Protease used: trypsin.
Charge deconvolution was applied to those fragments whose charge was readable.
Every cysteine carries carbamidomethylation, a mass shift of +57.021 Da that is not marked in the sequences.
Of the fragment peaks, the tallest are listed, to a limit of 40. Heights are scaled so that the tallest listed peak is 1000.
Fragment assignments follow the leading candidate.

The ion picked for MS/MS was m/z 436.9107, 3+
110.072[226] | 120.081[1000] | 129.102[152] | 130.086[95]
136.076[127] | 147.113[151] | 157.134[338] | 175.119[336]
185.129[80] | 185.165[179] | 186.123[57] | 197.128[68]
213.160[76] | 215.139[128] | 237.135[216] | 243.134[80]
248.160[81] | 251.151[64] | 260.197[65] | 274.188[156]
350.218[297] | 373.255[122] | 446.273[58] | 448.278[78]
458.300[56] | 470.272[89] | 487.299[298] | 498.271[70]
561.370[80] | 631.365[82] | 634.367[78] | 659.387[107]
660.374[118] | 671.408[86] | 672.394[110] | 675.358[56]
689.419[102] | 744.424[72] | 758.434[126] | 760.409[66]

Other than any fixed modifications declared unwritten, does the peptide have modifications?
No, there is none to report.

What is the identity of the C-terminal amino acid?
Residue: arginine (R).

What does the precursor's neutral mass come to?
1307.710 Da [(m/z − 1.00728) × 3].

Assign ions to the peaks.
y1 175.12, y2 274.19, y3 373.26, y4 487.30, y5 634.37, b2 237.14, b3 350.22, b7 675.36, y4-NH3 470.27, int(HL) 251.15, imm(H) 110.07, imm(F) 120.08

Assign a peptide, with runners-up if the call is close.
VHLPNGGFNVVR
Confidence: confident